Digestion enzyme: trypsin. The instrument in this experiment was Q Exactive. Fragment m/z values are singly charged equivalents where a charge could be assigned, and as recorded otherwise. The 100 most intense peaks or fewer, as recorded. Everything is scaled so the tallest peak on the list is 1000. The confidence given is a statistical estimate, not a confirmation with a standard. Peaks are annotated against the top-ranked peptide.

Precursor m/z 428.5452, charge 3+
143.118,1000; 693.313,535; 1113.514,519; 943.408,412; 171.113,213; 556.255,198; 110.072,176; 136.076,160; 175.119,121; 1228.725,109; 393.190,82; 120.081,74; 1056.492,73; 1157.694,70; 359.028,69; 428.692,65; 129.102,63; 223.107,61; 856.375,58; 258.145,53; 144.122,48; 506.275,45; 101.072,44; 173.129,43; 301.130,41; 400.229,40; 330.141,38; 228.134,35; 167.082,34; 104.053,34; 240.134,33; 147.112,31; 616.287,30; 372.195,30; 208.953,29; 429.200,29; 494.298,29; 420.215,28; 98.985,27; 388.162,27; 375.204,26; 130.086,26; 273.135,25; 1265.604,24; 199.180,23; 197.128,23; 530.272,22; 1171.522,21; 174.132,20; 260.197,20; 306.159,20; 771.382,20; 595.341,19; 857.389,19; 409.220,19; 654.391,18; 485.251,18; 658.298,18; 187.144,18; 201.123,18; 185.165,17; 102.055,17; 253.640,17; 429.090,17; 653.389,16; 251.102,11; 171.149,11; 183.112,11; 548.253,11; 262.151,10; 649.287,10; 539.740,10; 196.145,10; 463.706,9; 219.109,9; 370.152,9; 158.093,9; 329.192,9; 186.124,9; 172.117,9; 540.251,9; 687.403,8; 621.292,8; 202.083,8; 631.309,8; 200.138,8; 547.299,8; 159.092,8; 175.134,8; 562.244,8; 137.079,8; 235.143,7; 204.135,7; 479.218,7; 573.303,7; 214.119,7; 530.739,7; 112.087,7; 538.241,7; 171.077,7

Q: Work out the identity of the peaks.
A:
ion	m/z
y1 +R	175.119
y2 +M	306.159
y3 +S	393.190
y4 +Y	556.255
y5 +H	693.313
y6 +Y	856.375
y7 +S	943.408
y8 +L	1056.492
y9 +G	1113.514
b2 +GL	171.113
b3 +G	228.134
y1-NH3	158.093
y4-H2O	538.241
y9-H2O 2+	548.253
b6-H2O	573.303
a2	143.118
a3	200.138
internal LS-CO	173.129
internal LS-H2O	183.112
internal LS	201.123
internal SY-CO	223.107
internal GLS-H2O	240.134
internal SY	251.102
internal GLS	258.145
internal YH-CO	273.135
internal YH	301.130
internal SYH-H2O	370.152
internal SYH	388.162
Imm-M	104.053
Imm-H	110.072
Imm-R-NH3	112.087
Imm-Y	136.076
Imm-Y 13C	137.079
a2 13C	144.122
b2 13C	172.117

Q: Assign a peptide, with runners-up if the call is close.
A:
- GLGLSYHYSMR (very strong)

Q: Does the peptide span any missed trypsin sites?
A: No.

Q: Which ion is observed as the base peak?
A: At m/z 143.118: a2, corresponding to the first 2 residues (GL), charge 1+, minus CO.

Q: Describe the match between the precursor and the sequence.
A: Calculation gives m/z 428.5449, hence an error of +0.7 ppm.

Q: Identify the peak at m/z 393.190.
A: Assignment for m/z 393.190: y3, i.e. the last 3 residues (SMR), charge 1+.